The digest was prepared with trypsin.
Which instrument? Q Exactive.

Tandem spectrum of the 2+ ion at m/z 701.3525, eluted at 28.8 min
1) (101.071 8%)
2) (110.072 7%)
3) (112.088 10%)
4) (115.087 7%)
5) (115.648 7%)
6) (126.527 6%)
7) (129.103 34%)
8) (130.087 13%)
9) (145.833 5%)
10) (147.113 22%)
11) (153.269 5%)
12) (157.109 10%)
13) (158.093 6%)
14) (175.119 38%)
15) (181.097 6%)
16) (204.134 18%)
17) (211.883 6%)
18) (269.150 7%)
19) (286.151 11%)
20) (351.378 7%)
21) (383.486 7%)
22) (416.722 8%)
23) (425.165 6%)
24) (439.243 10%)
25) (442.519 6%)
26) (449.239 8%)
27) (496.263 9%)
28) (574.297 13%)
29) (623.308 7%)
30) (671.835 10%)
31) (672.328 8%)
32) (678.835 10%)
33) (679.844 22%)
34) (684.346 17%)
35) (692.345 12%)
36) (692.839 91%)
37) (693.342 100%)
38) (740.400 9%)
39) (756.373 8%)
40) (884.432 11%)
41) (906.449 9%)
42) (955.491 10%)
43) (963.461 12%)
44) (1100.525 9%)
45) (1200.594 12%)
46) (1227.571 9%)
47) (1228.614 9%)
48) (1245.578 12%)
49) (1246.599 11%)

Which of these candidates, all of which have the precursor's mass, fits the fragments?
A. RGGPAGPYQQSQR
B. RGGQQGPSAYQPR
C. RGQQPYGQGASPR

A fits best. Matching the b and y ions to the spectrum gives 10 for A, 4 for B and 4 for C.

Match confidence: high, 99%
Peaks accounted for: 693.34 = prec-17^2 M+1 | 692.84 = prec-17^2 | 175.12 = y_1 | 1245.58 = y_12 | 963.46 = y_8 | 692.35 = prec-18^2 | 286.15 = y_2-17 | 884.43 = b_9 | 439.24 = b_5 | 112.09 = immonium R-17 | 157.11 = y_1-18 | 496.26 = b_6 | 1227.57 = b_12 | 906.45 = y_7 | 756.37 = b_8 | 101.07 = immonium Q | 623.31 = y_12^2 | 158.09 = y_1-17